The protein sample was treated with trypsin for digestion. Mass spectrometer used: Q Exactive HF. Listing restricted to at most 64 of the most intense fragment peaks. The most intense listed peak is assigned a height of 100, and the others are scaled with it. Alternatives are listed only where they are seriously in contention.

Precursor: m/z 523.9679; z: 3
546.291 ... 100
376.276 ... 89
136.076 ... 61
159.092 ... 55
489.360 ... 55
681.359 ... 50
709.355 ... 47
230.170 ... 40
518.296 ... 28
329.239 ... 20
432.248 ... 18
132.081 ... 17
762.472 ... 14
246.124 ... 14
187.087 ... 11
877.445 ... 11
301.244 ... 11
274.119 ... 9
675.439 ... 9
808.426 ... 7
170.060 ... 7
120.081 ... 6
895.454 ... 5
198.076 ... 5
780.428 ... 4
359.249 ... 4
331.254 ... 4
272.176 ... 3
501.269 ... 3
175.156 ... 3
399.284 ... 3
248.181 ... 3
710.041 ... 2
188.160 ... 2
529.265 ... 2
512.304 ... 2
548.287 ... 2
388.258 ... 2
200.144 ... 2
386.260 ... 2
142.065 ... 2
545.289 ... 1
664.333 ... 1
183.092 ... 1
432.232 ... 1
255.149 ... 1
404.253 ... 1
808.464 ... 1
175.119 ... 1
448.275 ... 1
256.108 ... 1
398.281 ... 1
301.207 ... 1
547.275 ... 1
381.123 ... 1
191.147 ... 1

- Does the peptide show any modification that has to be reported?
  Yep: a TMT 6/10/11-plex tag on the N-terminus and a TMT 6/10/11-plex tag on K9.

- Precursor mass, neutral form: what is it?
  First m/z − 1.00728, then × 3: 1568.882 Da.

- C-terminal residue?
  Lysine, symbol K.

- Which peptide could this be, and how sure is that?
  (+229.16)-VCNYVSWIK(+229.16) 99%

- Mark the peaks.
  376.276  y1
489.360  y2
675.439  y3
762.472  y4
329.239  b1
432.248  b2
546.291  b3
709.355  b4
808.426  b5
895.454  b6
359.249  y1-NH3
529.265  b3-NH3
877.445  b6-H2O
301.244  a1
404.253  a2
681.359  a4
780.428  a5
518.296  precursor-NH3+++
246.124  internal SW-CO
256.108  internal SW-H2O
274.119  internal SW
381.123  internal CNY
136.076  imm. Y
159.092  imm. W
230.170  intact tag